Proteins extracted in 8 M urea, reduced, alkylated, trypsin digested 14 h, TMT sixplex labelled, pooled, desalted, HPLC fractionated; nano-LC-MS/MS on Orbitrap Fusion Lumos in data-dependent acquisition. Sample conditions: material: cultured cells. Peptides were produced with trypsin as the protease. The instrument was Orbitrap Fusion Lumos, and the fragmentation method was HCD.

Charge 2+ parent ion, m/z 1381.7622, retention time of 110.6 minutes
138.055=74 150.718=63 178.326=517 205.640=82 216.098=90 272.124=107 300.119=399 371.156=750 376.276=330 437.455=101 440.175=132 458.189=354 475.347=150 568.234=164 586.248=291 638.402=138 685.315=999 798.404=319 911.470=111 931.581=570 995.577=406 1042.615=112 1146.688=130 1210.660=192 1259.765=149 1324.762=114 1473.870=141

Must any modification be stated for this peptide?
Yes, the peptide is modified: acetylation on the N-terminus, oxidation on M21 and a TMT 6/10/11-plex tag on K24.

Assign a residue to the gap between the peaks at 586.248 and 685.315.
It works out to 99.067, which fits valine (V) (residue mass 99.068).

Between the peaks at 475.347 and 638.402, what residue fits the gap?
It works out to 163.055, which fits tyrosine (Y) (residue mass 163.063).

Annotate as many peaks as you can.
376.28 → y1
475.35 → y2
638.40 → y3
995.58 → y6
1210.66 → y8
300.12 → b3
371.16 → b4
458.19 → b5
586.25 → b6
685.32 → b7
798.40 → b8
931.58 → y6-CH4SO
440.18 → b5-H2O
568.23 → b6-H2O
272.12 → a3
216.10 → internal-SQ

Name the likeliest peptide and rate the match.
(+42.01)-ADAASQVLLGSGLTILSQPLM(+15.99)YVK(+229.16)
Reliability: secure

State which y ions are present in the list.
y1, y2, y3, y6 and y8.

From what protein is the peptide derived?
Mitochondrial carrier homolog 2 (MTCH2, Q9Y6C9), residues 2 to 25.